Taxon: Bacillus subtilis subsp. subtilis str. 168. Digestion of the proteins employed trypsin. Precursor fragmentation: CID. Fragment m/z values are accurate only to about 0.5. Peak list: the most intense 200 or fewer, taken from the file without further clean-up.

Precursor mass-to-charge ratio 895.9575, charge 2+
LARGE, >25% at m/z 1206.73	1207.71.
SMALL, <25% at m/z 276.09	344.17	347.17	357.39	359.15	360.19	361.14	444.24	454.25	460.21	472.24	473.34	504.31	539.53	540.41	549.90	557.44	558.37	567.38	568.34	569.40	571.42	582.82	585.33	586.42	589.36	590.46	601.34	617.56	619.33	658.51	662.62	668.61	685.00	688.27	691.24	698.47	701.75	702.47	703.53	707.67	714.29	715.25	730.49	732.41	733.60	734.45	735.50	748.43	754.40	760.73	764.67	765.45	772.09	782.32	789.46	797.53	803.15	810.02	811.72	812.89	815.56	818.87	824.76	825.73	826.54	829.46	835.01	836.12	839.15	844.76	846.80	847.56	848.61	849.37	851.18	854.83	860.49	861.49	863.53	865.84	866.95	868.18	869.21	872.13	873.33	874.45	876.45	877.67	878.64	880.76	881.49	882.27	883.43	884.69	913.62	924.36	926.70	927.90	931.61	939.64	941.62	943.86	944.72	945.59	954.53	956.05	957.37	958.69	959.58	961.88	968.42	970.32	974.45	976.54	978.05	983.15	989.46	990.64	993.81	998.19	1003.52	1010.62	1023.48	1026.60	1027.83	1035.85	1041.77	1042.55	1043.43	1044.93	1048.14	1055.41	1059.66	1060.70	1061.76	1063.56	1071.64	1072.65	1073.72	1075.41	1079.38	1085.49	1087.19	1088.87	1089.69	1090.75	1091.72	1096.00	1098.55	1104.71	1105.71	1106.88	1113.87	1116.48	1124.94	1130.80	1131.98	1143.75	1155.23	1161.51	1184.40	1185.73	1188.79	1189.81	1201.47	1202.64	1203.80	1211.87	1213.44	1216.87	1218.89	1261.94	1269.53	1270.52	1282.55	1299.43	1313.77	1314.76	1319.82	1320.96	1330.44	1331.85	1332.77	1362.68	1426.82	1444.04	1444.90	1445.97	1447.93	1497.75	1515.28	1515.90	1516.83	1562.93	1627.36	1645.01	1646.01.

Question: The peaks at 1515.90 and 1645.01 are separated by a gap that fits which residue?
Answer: The separation is 129.11, consistent with glutamate (E) at residue mass 129.04.

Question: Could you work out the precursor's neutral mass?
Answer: First m/z − 1.00728, then × 2: 1789.900 Da.

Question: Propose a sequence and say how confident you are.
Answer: IDDQIFDELLELAEK [0.99]

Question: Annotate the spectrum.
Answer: b3 = 344.17 | y3 = 347.17 | a4 = 444.24 | b4-H2O = 454.25 | y4 = 460.21 | b4 = 472.24 | b4 isotope = 473.34 | a5 = 557.44 | b5-H2O = 567.38 | b5-NH3 = 568.34 | b5-NH3 isotope = 569.40 | y5-H2O = 571.42 | b5 = 585.33 | b5 isotope = 586.42 | y5 = 589.36 | y5 isotope = 590.46 | y6 = 702.47 | y6 isotope = 703.53 | b6 = 732.41 | b6 isotope = 733.60 | y7 = 815.56 | b7 = 847.56 | b7 isotope = 848.61 | y8 = 944.72 | y8 isotope = 945.59 | b8 = 976.54 | y9 = 1059.66 | y9 isotope = 1060.70 | b9-H2O = 1071.64 | b9 = 1089.69 | b9 isotope = 1090.75 | b10 = 1202.64 | b10 isotope = 1203.80 | y10 = 1206.73 | y10 isotope = 1207.71 | b11-H2O = 1313.77 | b11-NH3 = 1314.76 | y11 = 1319.82 | y11 isotope = 1320.96 | b11 = 1331.85 | b11 isotope = 1332.77 | b12 = 1444.90 | b12 isotope = 1445.97 | y12 = 1447.93 | b13 = 1515.90 | b13 isotope = 1516.83 | y13 = 1562.93 | b14 = 1645.01 | b14 isotope = 1646.01

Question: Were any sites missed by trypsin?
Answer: No missed cleavages.